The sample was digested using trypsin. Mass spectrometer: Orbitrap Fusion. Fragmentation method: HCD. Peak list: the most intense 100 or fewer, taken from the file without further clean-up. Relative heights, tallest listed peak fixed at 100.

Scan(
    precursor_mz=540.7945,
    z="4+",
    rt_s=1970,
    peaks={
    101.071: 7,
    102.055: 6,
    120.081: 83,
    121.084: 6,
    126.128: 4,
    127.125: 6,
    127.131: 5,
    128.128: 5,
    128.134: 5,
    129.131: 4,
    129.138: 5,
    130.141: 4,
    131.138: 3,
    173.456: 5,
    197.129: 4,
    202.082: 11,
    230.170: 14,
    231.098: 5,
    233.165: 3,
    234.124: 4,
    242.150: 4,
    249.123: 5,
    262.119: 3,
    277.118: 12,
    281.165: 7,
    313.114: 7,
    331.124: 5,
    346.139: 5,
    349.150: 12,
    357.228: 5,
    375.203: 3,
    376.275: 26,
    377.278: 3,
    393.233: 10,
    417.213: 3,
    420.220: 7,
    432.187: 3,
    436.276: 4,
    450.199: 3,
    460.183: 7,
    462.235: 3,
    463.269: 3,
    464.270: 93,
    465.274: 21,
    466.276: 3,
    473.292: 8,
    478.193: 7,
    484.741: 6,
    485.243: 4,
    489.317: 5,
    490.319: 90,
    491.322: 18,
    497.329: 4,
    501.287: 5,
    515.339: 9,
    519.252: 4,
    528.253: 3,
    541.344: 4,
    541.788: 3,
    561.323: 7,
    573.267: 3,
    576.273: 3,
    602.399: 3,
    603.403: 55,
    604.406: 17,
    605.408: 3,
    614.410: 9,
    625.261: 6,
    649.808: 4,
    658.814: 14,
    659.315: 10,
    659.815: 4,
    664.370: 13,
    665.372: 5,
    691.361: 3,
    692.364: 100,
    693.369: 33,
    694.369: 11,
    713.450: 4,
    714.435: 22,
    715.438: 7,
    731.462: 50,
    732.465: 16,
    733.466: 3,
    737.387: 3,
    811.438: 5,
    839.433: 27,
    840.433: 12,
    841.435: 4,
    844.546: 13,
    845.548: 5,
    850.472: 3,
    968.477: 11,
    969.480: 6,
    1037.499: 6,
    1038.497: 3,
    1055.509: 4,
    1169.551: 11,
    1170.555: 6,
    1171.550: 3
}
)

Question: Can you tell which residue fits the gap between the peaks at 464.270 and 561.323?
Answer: The step is 97.053; proline (P) has residue mass 97.053 and matches it.

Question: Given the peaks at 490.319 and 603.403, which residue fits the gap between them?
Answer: The observed gap, 113.084, agrees with the residue mass of leucine or isoleucine (L/I), 113.084.

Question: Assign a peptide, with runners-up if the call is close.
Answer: [+229.1629]-YAPMFESNFIQINK[+229.1629] (prob. 0.99)

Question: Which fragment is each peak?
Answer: y1 +K[+229.1629] 376.275, y2 +N 490.319, y3 +I 603.403, y4 +Q 731.462, y5 +I 844.546, b1 +[+229.1629]-Y 393.233, b2 +A 464.270, b3 +P 561.323, b4 +M 692.364, b5 +F 839.433, b6 +E 968.477, b7 +S 1055.509, b8 +N 1169.551, y2-NH3 473.292, y4-H2O 713.450, y4-NH3 714.435, b7-H2O 1037.499, a2 436.276, a4 664.370, a5 811.438, int SN 202.082, int NF-CO 234.124, int IQ 242.150, int FE-CO 249.123, int NF 262.119, int FE 277.118, int ESN-H2O 313.114, int ESN 331.124, int SNF 349.150, int NFI 375.203, int SNFI 462.235, int FESN 478.193, Imm-Q 101.071, Imm-E 102.055, Imm-F 120.081, tag ion 230.170, reporter 126.128, reporter 127.125, reporter 127.131, reporter 128.128, reporter 128.134, reporter 129.131, reporter 129.138, reporter 130.141, reporter 131.138, Imm-F 13C 121.084, y1 13C 377.278, b2 13C 465.274, b2 13C2 466.276, y2 13C 491.322, y3 13C 604.406, y3 13C2 605.408, a4 13C 665.372, b4 13C 693.369, b4 13C2 694.369, y4-NH3 13C 715.438, y4 13C 732.465, y4 13C2 733.466, b5 13C 840.433, b5 13C2 841.435, y5 13C 845.548, b6 13C 969.480, b7-H2O 13C 1038.497, b8 13C 1170.555, b8 13C2 1171.550